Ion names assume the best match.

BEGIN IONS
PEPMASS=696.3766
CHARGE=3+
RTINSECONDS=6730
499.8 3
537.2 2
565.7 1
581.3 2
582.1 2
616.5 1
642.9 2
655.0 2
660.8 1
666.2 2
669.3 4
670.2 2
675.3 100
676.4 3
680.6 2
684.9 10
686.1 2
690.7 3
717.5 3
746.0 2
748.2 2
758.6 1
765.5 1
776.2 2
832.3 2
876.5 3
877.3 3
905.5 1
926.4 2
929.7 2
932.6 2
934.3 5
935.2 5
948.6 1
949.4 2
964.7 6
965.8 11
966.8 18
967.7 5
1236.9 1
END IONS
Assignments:
499.8  b3++
581.3  b4++
655.0  b5++
666.2  y5
675.3  y10++
690.7  precursor-H2O+++
776.2  b7++
Best candidate: (+304.21)-K(+304.21)NFYFLEM(+15.99)NTR
Confidence: 0.98
Formula: C83[13C]14H149N19[15N]4O25S
Theoretical neutral mass: 2086.1167 Da
Mass error: -4.2 ppm
Intensity explained: 51%
Cleavages seen: 6 of 10
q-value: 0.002
From protein: Propionyl-CoA carboxylase alpha chain, mitochondrial (PCCA, P05165)
Measured neutral mass: 2086.108 Da
Stretches of unproven order: N2-F3, M8-R11

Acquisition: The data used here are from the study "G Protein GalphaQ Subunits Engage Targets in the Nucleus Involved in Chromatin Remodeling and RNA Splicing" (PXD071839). Organism(s): Homo sapiens. enzyme=trypsin. Mass spectrometer: Orbitrap Fusion. Fragmentation method: CID. Low-resolution MS/MS; allow 0.5 m/z on fragment masses.